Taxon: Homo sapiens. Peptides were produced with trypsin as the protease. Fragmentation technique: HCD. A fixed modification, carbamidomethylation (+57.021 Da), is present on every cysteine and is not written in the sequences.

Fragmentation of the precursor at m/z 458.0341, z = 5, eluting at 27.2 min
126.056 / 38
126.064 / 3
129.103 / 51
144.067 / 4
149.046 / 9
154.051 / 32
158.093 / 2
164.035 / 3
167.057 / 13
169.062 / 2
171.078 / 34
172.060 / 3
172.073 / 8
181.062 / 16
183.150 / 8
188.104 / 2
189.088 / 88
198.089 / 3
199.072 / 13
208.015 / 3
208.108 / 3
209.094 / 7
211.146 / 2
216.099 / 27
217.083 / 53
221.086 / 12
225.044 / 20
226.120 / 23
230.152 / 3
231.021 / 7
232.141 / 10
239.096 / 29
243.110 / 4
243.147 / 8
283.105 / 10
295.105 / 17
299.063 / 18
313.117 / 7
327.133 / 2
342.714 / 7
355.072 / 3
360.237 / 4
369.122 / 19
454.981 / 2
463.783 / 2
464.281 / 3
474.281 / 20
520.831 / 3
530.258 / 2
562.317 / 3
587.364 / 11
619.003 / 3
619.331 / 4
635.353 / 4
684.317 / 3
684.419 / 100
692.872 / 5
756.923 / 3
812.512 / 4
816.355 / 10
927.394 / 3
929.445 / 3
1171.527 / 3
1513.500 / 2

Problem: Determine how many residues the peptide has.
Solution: It contains 21 residues.

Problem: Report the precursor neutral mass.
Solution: Result 2285.134 Da; calc: (m/z − 1.00728) × 5.

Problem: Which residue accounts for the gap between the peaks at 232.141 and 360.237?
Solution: The step is 128.096; lysine (K) has residue mass 128.095 and matches it.

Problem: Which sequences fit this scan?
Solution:
#1 SESQGNATKNDDLNKPINKGR [99%]

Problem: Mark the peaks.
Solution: [(158.093, "y1-NH3"), (189.088, "a2"), (199.072, "b2-H2O"), (217.083, "b2"), (232.141, "y2"), (243.110, "int(GNA)"), (342.714, "y6²⁺"), (360.237, "y3"), (463.783, "y8²⁺"), (464.281, "y8²⁺ isotope"), (474.281, "y4"), (587.364, "y5"), (619.003, "y17³⁺"), (635.353, "y11²⁺"), (684.419, "y6"), (812.512, "y7")]

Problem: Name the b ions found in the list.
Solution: b2.